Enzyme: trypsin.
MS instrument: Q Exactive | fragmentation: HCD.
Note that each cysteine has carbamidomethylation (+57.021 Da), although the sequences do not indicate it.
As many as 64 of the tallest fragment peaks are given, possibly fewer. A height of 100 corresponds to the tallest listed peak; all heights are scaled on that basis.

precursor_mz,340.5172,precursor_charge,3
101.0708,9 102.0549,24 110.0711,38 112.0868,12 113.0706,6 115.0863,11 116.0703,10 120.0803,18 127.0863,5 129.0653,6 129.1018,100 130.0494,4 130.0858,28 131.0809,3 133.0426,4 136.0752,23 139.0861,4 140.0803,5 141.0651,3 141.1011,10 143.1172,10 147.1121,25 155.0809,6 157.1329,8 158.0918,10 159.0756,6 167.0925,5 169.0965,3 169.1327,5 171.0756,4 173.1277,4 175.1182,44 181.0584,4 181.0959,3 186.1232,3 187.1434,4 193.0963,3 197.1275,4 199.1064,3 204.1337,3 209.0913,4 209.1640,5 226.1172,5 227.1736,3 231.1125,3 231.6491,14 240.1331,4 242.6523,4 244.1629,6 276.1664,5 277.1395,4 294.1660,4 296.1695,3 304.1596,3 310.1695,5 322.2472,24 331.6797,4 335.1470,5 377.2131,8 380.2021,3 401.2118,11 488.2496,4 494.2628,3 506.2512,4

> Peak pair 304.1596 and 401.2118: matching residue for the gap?
The gap is 97.0522, which matches proline (P), residue mass 97.0528.

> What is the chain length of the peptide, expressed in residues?
8 amino acid residues.

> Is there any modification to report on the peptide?
None to report.

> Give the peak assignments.
y1 +R (175.1182); y2 +E (304.1596); y3 +P (401.2118); b2 +HR (294.1660); b5(2+) +PVE (310.1695); y1-17 (158.0918); b2-17 (277.1395); immonium E (102.0549); immonium H (110.0711); immonium R-17 (112.0868)

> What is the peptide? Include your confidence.
HRPVEPER - 0.95

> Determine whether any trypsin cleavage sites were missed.
No missed cleavages.